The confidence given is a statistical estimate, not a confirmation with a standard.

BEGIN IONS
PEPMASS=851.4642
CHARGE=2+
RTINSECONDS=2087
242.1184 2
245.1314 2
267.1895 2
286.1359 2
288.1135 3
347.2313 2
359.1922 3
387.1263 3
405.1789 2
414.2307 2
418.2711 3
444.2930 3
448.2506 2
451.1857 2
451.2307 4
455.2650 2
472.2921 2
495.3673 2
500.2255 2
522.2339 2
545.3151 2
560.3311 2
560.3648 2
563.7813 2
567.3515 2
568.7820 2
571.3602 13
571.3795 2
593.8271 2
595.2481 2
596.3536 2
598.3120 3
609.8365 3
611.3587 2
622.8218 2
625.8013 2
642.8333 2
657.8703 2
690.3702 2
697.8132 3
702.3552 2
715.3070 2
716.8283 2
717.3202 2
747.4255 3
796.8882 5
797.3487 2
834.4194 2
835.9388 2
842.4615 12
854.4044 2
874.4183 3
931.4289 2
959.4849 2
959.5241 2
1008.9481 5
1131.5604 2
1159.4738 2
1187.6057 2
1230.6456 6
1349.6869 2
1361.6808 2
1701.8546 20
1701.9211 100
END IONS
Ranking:
* KVLMVGDGLNDAAALSK (confidence 0.90)
Modified residues: none; Theoretical neutral mass: 1700.9131 Da; Mass error: +0.4 ppm; Explained intensity: 54%; Bonds covered: 7 of 16; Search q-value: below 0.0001
Fragment assignments: 347.2313 [y3], 418.2711 [y4], 448.2506 [b9-18^2+], 455.2650 [b4-17], 472.2921 [b4], 560.3311 [y6], 571.3602 [b5], 598.3120 [b12-18^2+], 611.3587 [b6-17], 642.8333 [b13^2+], 842.4615 [parent-18^2+], 959.5241 [y10], 1131.5604 [y12], 1230.6456 [y13], 1361.6808 [y14], 1701.9211 [parent]

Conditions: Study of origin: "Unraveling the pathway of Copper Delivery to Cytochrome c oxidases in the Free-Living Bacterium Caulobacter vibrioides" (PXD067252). The sample was taken from Caulobacter vibrioides NA1000. Sample details: strain: NA1000; material: whole cells. Digestion of the proteins employed trypsin. The peptides were measured on timsTOF Pro.